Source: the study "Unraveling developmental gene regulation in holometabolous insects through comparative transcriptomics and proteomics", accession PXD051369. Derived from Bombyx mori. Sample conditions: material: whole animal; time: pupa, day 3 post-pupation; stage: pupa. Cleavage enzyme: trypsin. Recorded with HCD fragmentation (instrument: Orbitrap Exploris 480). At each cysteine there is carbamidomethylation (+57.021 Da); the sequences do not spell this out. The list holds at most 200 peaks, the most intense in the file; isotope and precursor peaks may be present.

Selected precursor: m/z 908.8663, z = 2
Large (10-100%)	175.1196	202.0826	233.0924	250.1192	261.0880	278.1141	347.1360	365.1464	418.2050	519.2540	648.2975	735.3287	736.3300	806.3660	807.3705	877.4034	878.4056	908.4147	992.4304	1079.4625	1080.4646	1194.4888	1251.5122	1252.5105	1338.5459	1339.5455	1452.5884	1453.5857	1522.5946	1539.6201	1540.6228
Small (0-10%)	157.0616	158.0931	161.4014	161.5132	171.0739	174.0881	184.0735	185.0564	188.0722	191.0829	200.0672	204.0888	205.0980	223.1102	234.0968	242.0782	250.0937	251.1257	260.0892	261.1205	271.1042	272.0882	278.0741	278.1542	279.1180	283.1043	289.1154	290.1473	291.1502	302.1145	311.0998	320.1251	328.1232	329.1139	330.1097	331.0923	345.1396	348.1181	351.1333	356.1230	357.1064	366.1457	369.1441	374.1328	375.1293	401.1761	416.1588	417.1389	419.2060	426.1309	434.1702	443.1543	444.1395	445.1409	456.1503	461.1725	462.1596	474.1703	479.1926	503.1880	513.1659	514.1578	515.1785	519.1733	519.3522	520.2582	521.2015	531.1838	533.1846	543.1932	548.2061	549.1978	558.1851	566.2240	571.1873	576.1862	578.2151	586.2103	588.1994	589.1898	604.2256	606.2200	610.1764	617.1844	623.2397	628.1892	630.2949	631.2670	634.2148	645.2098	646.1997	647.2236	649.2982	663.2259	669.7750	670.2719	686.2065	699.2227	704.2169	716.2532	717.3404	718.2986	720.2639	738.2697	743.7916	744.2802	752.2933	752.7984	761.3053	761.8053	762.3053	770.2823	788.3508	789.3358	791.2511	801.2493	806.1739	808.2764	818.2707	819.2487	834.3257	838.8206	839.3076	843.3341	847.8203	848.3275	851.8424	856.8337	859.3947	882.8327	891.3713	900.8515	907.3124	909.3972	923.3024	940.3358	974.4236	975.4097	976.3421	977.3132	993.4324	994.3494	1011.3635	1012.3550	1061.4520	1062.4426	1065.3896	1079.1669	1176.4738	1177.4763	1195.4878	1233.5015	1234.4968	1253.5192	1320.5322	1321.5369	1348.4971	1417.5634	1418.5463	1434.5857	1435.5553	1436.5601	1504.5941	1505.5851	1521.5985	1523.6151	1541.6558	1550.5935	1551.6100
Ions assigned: 175.1196 = y1 +R, 290.1473 = y2 +D, 418.2050 = y3 +Q, 519.2540 = y4 +T, 648.2975 = y5 +E, 735.3287 = y6 +S, 806.3660 = y7 +A, 877.4034 = y8 +A, 992.4304 = y9 +D, 1079.4625 = y10 +S, 1194.4888 = y11 +D, 1251.5122 = y12 +G, 1338.5459 = y13 +S, 669.7750 = y13 2+, 1452.5884 = y14 +N, 1539.6201 = y15 +S, 851.8424 = y16 2+ +Y, 278.1141 = b2 +NY, 365.1464 = b3 +S, 479.1926 = b4 +N, 566.2240 = b5 +S, 623.2397 = b6 +G, 738.2697 = b7 +D, 940.3358 = b9 +SD, 1011.3635 = b10 +A, 158.0931 = y1-NH3, 401.1761 = y3-NH3, 631.2670 = y5-NH3, 718.2986 = y6-NH3, 788.3508 = y7-H2O, 789.3358 = y7-NH3, 859.3947 = y8-H2O, 974.4236 = y9-H2O, 975.4097 = y9-NH3, 1061.4520 = y10-H2O, 1062.4426 = y10-NH3, 1176.4738 = y11-H2O, 1233.5015 = y12-H2O, 1320.5322 = y13-H2O, 1434.5857 = y14-H2O, 1435.5553 = y14-NH3, 1521.5985 = y15-H2O, 1522.5946 = y15-NH3, 761.3053 = y15-H2O 2+, 761.8053 = y15-NH3 2+, 843.3341 = y16-NH3 2+, 261.0880 = b2-NH3, 347.1360 = b3-H2O, 348.1181 = b3-NH3, 462.1596 = b4-NH3, 548.2061 = b5-H2O, 549.1978 = b5-NH3, 606.2200 = b6-NH3, 720.2639 = b7-H2O, 808.2764 = b8-NH3, 923.3024 = b9-NH3, 994.3494 = b10-NH3, 250.1192 = a2, 174.0881 = internal-SN-CO, 184.0735 = internal-SN-H2O, 202.0826 = internal-SN, 242.0782 = internal-SGD-H2O, 260.0892 = internal-SGD, 271.1042 = internal-SNS-H2O, 289.1154 = internal-SNS, 345.1396 = internal-TQD, 374.1328 = internal-NSGD, 279.1180 = b2 13C, 291.1502 = y2 13C, 419.2060 = y3 13C, 520.2582 = y4 13C, 649.2982 = y5 13C, 670.2719 = y13 2+ 13C, 736.3300 = y6 13C, 762.3053 = y15-NH3 2+ 13C, 807.3705 = y7 13C, 878.4056 = y8 13C, 993.4324 = y9 13C, 1080.4646 = y10 13C, 1177.4763 = y11-H2O 13C, 1195.4878 = y11 13C, 1234.4968 = y12-H2O 13C, 1252.5105 = y12 13C, 1253.5192 = y12 13C2, 1321.5369 = y13-H2O 13C, 1339.5455 = y13 13C, 1436.5601 = y14-NH3 13C, 1453.5857 = y14 13C, 1540.6228 = y15 13C
Best match: NYSNSGDSDAASETQDR
Conf.: 99%
Modified residues: none | Calculated mass: 1815.7143 Da | Intensity explained: 81% | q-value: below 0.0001 | Precursor neutral mass: 1815.718 Da | Order taken from the database: none